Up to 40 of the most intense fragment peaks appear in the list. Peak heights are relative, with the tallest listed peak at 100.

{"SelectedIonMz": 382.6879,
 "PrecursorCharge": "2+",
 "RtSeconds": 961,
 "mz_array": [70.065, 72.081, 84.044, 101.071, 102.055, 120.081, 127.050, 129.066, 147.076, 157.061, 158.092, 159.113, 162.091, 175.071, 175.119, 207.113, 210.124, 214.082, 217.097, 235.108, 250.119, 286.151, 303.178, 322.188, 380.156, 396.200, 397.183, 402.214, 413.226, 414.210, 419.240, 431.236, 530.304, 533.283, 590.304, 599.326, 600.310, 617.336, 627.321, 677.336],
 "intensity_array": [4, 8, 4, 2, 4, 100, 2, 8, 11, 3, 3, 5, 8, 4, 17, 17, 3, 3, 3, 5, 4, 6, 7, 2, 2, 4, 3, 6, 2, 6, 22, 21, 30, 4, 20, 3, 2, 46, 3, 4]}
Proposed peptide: SSGNPFR, probability 99%
Chemical formula: C32H49N11O11; Calculated mass: 763.3613 Da; Precursor error: -0.1 ppm; Share of listed intensity explained: 50%; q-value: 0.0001; Observed mass: 763.361 Da; Order not shown by the fragments: none
Annotated peaks: {"175.119": "y1", "322.188": "y2", "419.240": "y3", "533.283": "y4", "590.304": "y5", "677.336": "y6", "175.071": "b2", "158.092": "y1-17", "402.214": "y3-17", "157.061": "b2-18", "214.082": "b3-18", "147.076": "a2", "70.065": "imm(P)", "120.081": "imm(F)"}

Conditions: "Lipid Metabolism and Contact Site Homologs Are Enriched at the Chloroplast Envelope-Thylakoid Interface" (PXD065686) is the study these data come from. Sampled organism(s): Lathyrus oleraceus. The sample: material: chloroplast membrane fraction; extract: sucrose gradient membrane fraction, in-gel tryptic digest. Protease: trypsin. Note that the instrument was Orbitrap Eclipse.